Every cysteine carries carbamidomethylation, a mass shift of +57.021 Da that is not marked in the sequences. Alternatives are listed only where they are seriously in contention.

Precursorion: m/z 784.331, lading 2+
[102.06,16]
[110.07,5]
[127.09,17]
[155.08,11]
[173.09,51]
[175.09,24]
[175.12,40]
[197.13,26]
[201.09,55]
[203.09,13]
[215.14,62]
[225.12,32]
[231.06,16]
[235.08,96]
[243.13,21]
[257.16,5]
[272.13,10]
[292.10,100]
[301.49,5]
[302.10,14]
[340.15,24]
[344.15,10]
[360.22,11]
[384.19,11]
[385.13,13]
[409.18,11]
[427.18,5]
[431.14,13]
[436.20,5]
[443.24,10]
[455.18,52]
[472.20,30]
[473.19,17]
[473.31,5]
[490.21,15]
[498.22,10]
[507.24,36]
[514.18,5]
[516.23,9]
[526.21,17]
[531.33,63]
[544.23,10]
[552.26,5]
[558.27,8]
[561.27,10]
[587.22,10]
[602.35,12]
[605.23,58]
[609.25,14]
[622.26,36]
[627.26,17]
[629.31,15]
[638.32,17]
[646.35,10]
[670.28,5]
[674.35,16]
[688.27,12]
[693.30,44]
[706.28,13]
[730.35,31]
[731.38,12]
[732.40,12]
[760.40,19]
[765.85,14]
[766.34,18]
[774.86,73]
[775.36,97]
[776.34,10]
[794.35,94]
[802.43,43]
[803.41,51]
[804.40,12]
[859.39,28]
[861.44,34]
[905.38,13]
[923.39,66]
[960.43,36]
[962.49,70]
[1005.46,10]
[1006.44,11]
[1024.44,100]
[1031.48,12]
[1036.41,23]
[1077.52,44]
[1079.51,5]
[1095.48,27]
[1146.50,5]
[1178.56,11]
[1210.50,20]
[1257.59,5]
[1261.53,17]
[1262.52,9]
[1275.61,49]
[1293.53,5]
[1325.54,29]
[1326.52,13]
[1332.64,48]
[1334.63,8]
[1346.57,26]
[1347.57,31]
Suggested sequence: ELDDATETADAM[Oxidation]NR
P(correct): 99%
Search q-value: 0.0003
From protein: Myosin-9 (MYH9, P14105)
Protein positions: 1898-1911
Taxon: Gallus gallus
Observed mass: 1566.647 Da
Peak annotations: 102.06 a1 | 175.12 y1 | 215.14 a2 | 225.12 b2-H2O | 243.13 b2 | 302.10 int(DDA) | 340.15 b3-H2O | 344.15 int(LDD) | 436.20 y3 | 443.24 y4-CH4SO | 455.18 b4-H2O | 473.19 b4 | 490.21 y4-NH3 | 507.24 y4 | 516.23 a5 | 526.21 b5-H2O | 544.23 b5 | 605.23 y5-NH3 | 622.26 y5 | 627.26 b6-H2O | 629.31 y6-CH4SO | 693.30 y6 | 730.35 y7-CH4SO | 776.34 y7-H2O | 794.35 y7 | 859.39 y8-CH4SO | 905.38 y8-H2O | 923.39 y8 | 960.43 y9-CH4SO | 1006.44 y9-H2O | 1024.44 y9 | 1031.48 y10-CH4SO | 1095.48 y10 | 1146.50 y11-CH4SO | 1210.50 y11 | 1261.53 y12-CH4SO | 1325.54 y12

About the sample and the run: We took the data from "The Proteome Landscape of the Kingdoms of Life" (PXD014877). Recorded for this sample: organism: Gallus gallus; fraction: high-pH fraction 7. Peptides were generated by digestion with trypsin. Fragmentation: HCD; instrument: Q Exactive.